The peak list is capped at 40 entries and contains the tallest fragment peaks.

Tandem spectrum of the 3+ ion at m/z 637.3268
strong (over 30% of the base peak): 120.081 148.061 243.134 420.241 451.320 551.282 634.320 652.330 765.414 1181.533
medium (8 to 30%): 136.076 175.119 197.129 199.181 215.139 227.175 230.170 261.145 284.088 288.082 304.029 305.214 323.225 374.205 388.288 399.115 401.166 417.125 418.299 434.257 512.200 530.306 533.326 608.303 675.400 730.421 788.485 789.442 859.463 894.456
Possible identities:
1. [TMTpro]-DMTLEGDDLILEIE - 99%
Elemental formula: C76[13C]7H137N15[15N]2O31S; Calculated mass: 1908.9563 Da; Mass error: +1.2 ppm; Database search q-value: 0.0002; Protein: Pyruvate carboxylase, mitochondrial (Pc, P52873); Protein's organism: Rattus norvegicus; Residues the ladder does not order: G6-D8, L9-E12
Matched peaks: 652.330 b3 | 634.320 b3-H2O | 420.241 b1 | 1181.533 b8 | 765.414 b4 | 551.282 b2 | 148.061 y1 | 243.134 y2-H2O | 305.214 tag ion | 261.145 y2 | 215.139 TL internal | 288.082 GDD internal | 227.175 LI internal | 417.125 EGDD internal | 894.456 b5 | 197.129 TL-H2O internal | 199.181 LI-CO internal | 401.166 GDDL internal

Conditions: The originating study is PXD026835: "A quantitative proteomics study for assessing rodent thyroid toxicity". The sample derives from Rattus norvegicus. Conditions of this sample: strain: Wistar (RjHan:WI), male; material: liver; fraction: 2. Protease used: trypsin. Run on Q Exactive HF, fragmented with HCD.